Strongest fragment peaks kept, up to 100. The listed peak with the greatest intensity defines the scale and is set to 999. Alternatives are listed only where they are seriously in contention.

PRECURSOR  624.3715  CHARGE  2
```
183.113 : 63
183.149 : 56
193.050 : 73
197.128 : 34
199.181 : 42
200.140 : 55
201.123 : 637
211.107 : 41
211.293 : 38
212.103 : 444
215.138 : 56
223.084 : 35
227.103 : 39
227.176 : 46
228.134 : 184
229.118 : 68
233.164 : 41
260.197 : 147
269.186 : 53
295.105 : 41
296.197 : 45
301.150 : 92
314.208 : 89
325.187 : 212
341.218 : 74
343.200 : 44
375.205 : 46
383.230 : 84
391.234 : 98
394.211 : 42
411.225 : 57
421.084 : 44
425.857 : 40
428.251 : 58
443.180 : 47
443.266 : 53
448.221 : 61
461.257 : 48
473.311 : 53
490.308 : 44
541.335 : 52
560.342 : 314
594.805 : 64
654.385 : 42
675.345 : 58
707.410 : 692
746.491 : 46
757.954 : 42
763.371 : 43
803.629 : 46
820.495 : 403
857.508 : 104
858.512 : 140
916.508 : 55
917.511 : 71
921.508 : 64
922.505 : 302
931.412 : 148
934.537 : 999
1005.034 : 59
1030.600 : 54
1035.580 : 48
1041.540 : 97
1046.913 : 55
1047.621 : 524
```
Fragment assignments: [(260.197, "y2 +LK"), (473.311, "y4 +NV"), (560.342, "y5 +S"), (707.410, "y6 +F"), (820.495, "y7 +L"), (934.537, "y8 +N"), (1047.621, "y9 +L"), (201.123, "b2 +SL"), (314.208, "b3 +L"), (428.251, "b4 +N"), (541.335, "b5 +L"), (917.511, "y8-17"), (1030.600, "y9-17"), (183.113, "b2-18"), (296.197, "b3-18"), (411.225, "b4-17"), (199.181, "internal LL-28"), (200.140, "internal LN-28"), (227.176, "internal LL"), (228.134, "internal LN"), (301.150, "internal SNV"), (341.218, "internal LLN"), (375.205, "internal NLF"), (448.221, "internal FSNV")]
Likeliest peptide: SLLNLFSNVLK - firm
Formula: C58H98N14O16
Calculated monoisotopic mass: 1246.7285 Da
Precursor error: -0.1 ppm
Share of listed intensity explained: 60%
Cleavages seen: 7 of 10
Species: Saccharomyces cerevisiae

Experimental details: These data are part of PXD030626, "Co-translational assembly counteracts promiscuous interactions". In terms of species, the sample is from Saccharomyces cerevisiae. Sample conditions: material: affinity pull-down eluate. Digestion enzyme: trypsin. MS instrument: Orbitrap Fusion Lumos. Peaks come from MaxQuant's processed lists, in which most multiply charged fragments are given as 1+.